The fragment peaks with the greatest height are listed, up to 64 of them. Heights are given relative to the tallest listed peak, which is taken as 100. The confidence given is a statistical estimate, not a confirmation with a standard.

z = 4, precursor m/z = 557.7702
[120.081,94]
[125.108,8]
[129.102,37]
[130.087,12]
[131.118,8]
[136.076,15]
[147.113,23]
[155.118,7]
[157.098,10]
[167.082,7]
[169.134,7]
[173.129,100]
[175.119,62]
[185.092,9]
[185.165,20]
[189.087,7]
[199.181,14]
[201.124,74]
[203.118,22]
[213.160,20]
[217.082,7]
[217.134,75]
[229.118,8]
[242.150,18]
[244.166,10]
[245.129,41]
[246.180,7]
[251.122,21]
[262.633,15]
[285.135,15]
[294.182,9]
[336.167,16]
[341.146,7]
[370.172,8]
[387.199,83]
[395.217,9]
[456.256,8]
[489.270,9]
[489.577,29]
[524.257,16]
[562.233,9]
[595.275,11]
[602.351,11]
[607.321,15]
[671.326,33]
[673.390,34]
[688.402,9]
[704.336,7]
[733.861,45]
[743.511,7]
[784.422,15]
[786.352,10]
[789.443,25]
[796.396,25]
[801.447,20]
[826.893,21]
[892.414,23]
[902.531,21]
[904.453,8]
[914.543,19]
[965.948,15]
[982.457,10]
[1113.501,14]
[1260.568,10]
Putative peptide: LSPFMADIRDAPQDFHPDR (prob. 99%)
Modifications: none | Molecular formula: C98H146N28O30S | Calculated mass: 2227.0480 Da | Explained intensity: 61% | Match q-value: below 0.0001 | Organism: Homo sapiens | Residues whose order the peaks leave open: L1-S2, A6-D7, I8-Q13, P17-D18
Peak annotations:
[120.081,94] [imm(F)]
[125.108,8] [?]
[129.102,37] [?]
[130.087,12] [?]
[131.118,8] [?]
[136.076,15] [?]
[147.113,23] [?]
[155.118,7] [?]
[157.098,10] [internal SP-CO]
[167.082,7] [internal SP-H2O]
[169.134,7] [?]
[173.129,100] [a2]
[175.119,62] [y1]
[185.092,9] [internal SP]
[185.165,20] [?]
[189.087,7] [?]
[199.181,14] [?]
[201.124,74] [b2]
[203.118,22] [?]
[213.160,20] [?]
[217.082,7] [?]
[217.134,75] [internal PF-CO]
[229.118,8] [internal DI]
[242.150,18] [?]
[244.166,10] [?]
[245.129,41] [internal PF]
[246.180,7] [?]
[251.122,21] [?]
[262.633,15] [y4++]
[285.135,15] [internal FH]
[294.182,9] [?]
[336.167,16] [y5++]
[341.146,7] [internal PQD]
[370.172,8] [y3-NH3]
[387.199,83] [y3]
[395.217,9] [?]
[456.256,8] [internal ADIR]
[489.270,9] [?]
[489.577,29] [y12+++]
[524.257,16] [y4]
[562.233,9] [internal PFMAD]
[595.275,11] [y15+++]
[602.351,11] [?]
[607.321,15] [?]
[671.326,33] [y5]
[673.390,34] [?]
[688.402,9] [?]
[704.336,7] [?]
[733.861,45] [y12++]
[743.511,7] [?]
[784.422,15] [?]
[786.352,10] [y6]
[789.443,25] [?]
[796.396,25] [?]
[801.447,20] [?]
[826.893,21] [y14++]
[892.414,23] [y15++]
[902.531,21] [?]
[904.453,8] [?]
[914.543,19] [?]
[965.948,15] [y16++]
[982.457,10] [?]
[1113.501,14] [?]
[1260.568,10] [?]

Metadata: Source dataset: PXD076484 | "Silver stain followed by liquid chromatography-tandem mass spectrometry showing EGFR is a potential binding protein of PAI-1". The biological source of the sample is Homo sapiens. Conditions of this sample: strain: Panc-1; material: pancreatic ductal adenocarcinoma cells; treatment: pull-down with bait Flag-PAI-1; extract: anti-Flag immunoprecipitate. Digestion of the proteins employed trypsin. The instrument in this experiment was Q Exactive Plus; ions were fragmented by HCD.